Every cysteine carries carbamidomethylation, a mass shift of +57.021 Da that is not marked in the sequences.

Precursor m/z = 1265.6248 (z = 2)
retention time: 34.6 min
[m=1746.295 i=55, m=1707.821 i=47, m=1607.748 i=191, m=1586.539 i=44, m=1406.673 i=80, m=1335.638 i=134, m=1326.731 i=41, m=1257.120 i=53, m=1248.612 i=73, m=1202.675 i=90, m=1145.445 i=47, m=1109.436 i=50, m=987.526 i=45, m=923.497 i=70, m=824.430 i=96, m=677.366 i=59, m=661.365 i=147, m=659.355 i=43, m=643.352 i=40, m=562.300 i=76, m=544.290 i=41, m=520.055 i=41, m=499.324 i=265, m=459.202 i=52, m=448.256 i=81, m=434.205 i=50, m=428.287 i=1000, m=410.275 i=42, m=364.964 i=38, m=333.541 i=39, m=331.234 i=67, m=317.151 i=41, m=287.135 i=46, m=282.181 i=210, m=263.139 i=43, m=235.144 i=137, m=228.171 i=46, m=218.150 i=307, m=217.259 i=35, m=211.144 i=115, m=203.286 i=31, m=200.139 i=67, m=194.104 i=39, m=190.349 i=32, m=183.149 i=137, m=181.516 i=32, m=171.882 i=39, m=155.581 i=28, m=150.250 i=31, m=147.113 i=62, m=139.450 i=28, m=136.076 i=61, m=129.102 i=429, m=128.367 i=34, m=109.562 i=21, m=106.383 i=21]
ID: YVKGTQFVSNASCTTNCLAPIAK
Confidence in the match: 99%
Elemental formula: C109H176N30O35S2
Calculated mass: 2529.2356 Da
Bond coverage: 14 of 22
Ions assigned: 428.287 y4, 129.102 y1-H2O, 218.150 y2, 499.324 y5, 282.181 internal-LAP, 1607.748 y15, 235.144 a2, 183.149 internal-PI-CO, 1335.638 y12, 211.144 internal-PI, 824.430 b7, 448.256 b4, 1406.673 y13, 1248.612 y11, 923.497 b8, 200.139 y2-H2O, 331.234 y3, 147.113 y1, 136.076 imm Y, 677.366 b6, 1257.120 precursor-NH3++, 459.202 internal-NCLA, 434.205 internal-GTQF, 228.171 internal-VK, 287.135 internal-GTQ, 987.526 y9, 263.139 b2, 659.355 b6-H2O, 410.275 y4-H2O

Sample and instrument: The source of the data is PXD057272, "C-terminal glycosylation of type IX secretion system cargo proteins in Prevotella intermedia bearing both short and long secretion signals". The sample is from Prevotella intermedia ATCC 25611 = DSM 20706. The sample: strain: ATCC 25611; medium: brain-heart infusion and tryptic soy broth with hemin, vitamin K and cysteine; time: 24 h growth. Digestion protease: trypsin. The instrument in this experiment was Orbitrap Fusion Lumos.